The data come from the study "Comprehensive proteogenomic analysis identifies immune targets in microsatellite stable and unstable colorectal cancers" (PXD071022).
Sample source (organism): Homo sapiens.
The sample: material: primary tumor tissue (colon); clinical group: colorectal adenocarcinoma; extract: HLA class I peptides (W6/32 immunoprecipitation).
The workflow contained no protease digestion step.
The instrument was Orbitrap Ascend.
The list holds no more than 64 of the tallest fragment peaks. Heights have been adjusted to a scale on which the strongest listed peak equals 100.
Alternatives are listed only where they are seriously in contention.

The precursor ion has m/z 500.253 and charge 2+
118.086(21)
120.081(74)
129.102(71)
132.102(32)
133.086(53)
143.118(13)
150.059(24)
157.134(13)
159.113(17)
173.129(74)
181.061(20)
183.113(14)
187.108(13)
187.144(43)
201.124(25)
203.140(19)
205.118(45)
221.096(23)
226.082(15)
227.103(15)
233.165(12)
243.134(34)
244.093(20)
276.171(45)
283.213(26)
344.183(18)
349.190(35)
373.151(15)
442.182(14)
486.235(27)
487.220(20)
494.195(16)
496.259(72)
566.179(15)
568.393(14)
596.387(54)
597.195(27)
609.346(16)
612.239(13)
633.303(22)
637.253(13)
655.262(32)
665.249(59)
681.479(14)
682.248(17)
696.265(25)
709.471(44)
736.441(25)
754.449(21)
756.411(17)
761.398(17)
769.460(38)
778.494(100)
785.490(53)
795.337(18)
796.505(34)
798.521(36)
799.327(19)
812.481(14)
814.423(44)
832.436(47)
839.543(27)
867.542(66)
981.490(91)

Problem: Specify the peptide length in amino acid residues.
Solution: A total of 8 residues.

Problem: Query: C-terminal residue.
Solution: M, methionine.

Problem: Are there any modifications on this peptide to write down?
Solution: No, none to report.

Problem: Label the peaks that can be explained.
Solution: 120.08 [F immonium] | 150.06 [y1] | 221.10 [y2] | 226.08 [b2-18] | 244.09 [b2] | 349.19 [y3] | 373.15 [b3-18] | 486.24 [b4-18] | 487.22 [b4-17] | 496.26 [y4] | 609.35 [y5] | 633.30 [b5-18] | 756.41 [y6] | 761.40 [b6-18] | 832.44 [b7-18]

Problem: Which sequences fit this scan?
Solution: QDFLFKAM
Match probability: 99%
Not ruled out: none found

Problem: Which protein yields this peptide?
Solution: Cell migration-inducing and hyaluronan-binding protein (CEMIP, Q8WUJ3), residues 7 to 14.

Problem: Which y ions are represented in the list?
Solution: y1, y2, y3, y4, y5 and y6.